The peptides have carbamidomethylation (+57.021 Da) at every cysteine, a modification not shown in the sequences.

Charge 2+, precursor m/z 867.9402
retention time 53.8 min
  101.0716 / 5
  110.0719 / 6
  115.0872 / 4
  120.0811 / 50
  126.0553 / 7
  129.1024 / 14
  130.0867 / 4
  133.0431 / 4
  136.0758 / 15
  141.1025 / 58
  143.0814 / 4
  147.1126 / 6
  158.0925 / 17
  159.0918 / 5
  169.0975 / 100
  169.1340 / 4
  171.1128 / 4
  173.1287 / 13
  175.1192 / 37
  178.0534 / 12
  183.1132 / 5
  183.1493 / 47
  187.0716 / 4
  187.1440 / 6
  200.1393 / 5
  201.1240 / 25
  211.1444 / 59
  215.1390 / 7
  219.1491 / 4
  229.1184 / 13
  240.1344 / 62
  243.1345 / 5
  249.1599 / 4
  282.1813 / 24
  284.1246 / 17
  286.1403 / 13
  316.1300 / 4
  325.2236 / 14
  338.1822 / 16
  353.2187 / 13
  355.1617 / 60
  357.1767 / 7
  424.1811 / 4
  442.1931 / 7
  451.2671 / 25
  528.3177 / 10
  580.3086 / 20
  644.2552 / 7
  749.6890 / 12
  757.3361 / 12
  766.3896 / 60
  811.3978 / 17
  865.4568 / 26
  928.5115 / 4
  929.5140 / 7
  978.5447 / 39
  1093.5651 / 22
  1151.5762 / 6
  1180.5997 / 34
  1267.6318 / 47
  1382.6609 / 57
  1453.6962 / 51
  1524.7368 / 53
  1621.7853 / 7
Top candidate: IPAADSSDLVWELYR 99%
Mods: none
Precursor mass error: +2.0 ppm
Intensity explained: 82%
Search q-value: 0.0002
Order not fixed by the main ion series: none
Assignments:
internal PA	169.0975
internal PAA	240.1344
y5	766.3896
internal PAAD	355.1617
b2	211.1444
internal PA-CO	141.1025
y11	1382.6609
y13	1524.7368
y12	1453.6962
y10	1267.6318
a2	183.1493
y7	978.5447
y1	175.1192
y9	1180.5997
y6	865.4568
y3	451.2671
internal DL-CO	201.1240
b3	282.1813
y8	1093.5651
y4	580.3086
y1-NH3	158.0925
y14++	811.3978
y2	338.1822
imm Y	136.0758
a4	325.2236
b4	353.2187
internal DL	229.1184
b8	757.3361
y14	1621.7853
internal EL-CO	215.1390
internal PAADS	442.1931
internal EL	243.1345
imm W	159.0918
internal AA	143.0814
internal AA-CO	115.0872
internal AD	187.0716
internal WE	316.1300

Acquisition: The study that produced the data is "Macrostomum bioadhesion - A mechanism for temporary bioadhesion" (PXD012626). Taxonomy: Macrostomum lignano. Recorded for this sample: strain: DV1; material: tail tissue; extract: deglycosylated. Digestion of the proteins employed trypsin. MS/MS on Q Exactive, fragmentation by HCD.